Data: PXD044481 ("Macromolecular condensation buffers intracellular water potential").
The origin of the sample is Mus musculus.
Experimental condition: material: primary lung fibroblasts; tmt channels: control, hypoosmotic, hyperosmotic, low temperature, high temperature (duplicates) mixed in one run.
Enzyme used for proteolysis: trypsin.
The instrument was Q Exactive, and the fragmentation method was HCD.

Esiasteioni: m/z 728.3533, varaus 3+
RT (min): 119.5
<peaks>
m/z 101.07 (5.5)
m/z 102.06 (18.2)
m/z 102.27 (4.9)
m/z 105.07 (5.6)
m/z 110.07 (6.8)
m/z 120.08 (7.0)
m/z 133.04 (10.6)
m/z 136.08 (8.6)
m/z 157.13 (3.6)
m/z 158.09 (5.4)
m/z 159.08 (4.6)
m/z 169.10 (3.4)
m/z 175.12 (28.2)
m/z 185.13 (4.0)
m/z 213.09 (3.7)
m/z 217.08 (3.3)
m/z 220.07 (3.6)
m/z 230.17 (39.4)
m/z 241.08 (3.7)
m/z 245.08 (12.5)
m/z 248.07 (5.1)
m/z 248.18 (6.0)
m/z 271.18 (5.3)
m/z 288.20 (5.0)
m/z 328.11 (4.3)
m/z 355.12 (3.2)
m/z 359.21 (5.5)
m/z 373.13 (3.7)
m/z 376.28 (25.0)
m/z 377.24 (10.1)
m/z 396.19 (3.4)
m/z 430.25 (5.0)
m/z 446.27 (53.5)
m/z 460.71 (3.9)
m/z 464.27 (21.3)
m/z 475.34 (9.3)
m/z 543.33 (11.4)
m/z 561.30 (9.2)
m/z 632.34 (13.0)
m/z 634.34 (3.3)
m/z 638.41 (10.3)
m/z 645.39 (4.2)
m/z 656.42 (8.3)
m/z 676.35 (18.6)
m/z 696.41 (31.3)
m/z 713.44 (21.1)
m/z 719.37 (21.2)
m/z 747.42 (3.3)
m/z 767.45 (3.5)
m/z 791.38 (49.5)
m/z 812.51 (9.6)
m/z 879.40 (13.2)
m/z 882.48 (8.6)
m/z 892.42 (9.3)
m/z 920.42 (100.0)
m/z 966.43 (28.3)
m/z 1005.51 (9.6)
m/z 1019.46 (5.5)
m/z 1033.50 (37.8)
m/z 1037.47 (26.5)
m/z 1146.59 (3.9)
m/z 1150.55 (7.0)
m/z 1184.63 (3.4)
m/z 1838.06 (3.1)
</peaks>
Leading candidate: [TMT6plex]-FSPDDELLASC[Carbamidomethyl]SADGTLR
P(correct): 99%
Modified residues: a TMT 6/10/11-plex tag on the N-terminus and carbamidomethylation on C11; Chemical formula: C89[13C]4H148N23[15N]O34S; Precursor mass error: -1.6 ppm; Cleavages seen: 15 of 17; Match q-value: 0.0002; Protein match: Apoptotic protease-activating factor 1 (Apaf1, O88879); Residues: 751-768; Organism: Mus musculus; Precursor neutral mass: 2182.038 Da; Order taken from the database: P3-D4, G15-T16
Annotation: 102.06 = E immonium, 120.08 = F immonium, 133.04 = C(cam) immonium, 157.13 = int LA-CO, 158.09 = y1-NH3, 159.08 = int AS, 175.12 = y1, 185.13 = int LA, 213.09 = int PD, 217.08 = int DE-CO, 220.07 = int SC[Carbamidomethyl]-CO, 230.17 = tag ion, 245.08 = int DE, 248.07 = int SC[Carbamidomethyl], 271.18 = y2-NH3, 288.20 = y2, 328.11 = int PDD, 377.24 = b1, 446.27 = y4, 464.27 = b2, 561.30 = y5, 632.34 = y6, 676.35 = b4, 719.37 = y7, 791.38 = b5, 879.40 = y8, 892.42 = a6, 920.42 = b6, 966.43 = y9, 1005.51 = a7, 1019.46 = y10-H2O, 1033.50 = b7, 1037.47 = y10, 1146.59 = b8, 1150.55 = y11